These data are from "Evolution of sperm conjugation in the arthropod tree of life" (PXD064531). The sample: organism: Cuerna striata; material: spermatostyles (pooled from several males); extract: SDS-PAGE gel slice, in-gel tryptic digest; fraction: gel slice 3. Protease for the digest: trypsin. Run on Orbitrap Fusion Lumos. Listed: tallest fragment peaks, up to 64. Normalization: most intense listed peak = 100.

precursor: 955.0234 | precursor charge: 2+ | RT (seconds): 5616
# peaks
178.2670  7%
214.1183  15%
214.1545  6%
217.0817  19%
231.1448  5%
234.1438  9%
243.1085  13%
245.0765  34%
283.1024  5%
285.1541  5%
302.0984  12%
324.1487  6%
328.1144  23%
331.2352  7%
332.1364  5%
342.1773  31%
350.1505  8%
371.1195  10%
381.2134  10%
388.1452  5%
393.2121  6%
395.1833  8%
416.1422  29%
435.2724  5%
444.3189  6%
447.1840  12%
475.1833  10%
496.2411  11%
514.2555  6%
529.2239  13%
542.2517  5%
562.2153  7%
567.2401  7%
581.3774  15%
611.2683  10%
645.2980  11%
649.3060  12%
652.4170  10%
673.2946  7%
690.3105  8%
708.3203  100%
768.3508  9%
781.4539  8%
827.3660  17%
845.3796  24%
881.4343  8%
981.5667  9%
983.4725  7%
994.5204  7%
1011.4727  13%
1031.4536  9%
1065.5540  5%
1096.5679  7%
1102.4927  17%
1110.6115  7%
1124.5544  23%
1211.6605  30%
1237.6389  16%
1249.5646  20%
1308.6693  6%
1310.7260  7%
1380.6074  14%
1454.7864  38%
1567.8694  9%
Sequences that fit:
- VNQIGSVTESIEAHLLAK (99%)
Mods: none
Monoisotopic mass: 1908.0316 Da
Precursor mass error: +0.3 ppm
Share of listed intensity explained: 24%
Neutral mass: 1908.032 Da
Stretches of unproven order: V1-N2, G5-S6, S10-I11, L16-K18
Interpreted peaks: 1454.79 (y14) | 342.18 (b3) | 1211.66 (y11) | 214.12 (b2) | 581.38 (y5) | 652.42 (y6) | 981.57 (y9) | 1567.87 (y15) | 781.45 (y7) | 1310.73 (y12) | 1110.61 (y10) | 331.24 (y3) | 444.32 (y4) | 435.27 (int(AHLL))
Likely interfering peptide: DEGNIMFAWHPDDFSK/2 at m/z 954.92, with 234.14 (y2) | 245.08 (b2) | 302.10 (b3) | 381.21 (y3) | 416.14 (b4) | 496.24 (y4) | 529.22 (b5) | 611.27 (y5) | 708.32 (y6) | 845.38 (y7) | 1031.45 (y8) | 1102.49 (y9) | 1249.56 (y10) | 1380.61 (y11)